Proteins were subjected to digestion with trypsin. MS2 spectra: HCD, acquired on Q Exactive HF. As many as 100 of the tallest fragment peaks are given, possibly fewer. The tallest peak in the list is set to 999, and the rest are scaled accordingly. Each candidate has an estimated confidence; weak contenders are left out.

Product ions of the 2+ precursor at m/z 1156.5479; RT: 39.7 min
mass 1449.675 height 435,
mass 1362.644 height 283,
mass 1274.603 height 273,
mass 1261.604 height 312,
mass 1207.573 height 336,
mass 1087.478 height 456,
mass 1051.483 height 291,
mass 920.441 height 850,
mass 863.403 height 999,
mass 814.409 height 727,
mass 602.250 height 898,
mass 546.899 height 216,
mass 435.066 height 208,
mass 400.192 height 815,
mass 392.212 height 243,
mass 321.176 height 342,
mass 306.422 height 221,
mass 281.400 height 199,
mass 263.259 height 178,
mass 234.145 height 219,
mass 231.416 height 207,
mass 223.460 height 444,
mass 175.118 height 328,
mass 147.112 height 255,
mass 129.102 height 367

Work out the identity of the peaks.
- 147.112: y1
- 234.145: y2
- 321.176: y3
- 392.212: y4
- 863.403: y9
- 1051.483: y11
- 1207.573: y13
- 400.192: b3
- 602.250: b5
- 814.409: b7
- 1261.604: b11
- 1362.644: b12
- 1449.675: b13
- 129.102: y1-18

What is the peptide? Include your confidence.
RQDSDLVQYGVTSPSSAEASSK
Chance of being right: 99%

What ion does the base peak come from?
m/z 863.403 is labelled y9, which refers to the last 9 residues (PSSAEASSK), charge 1+.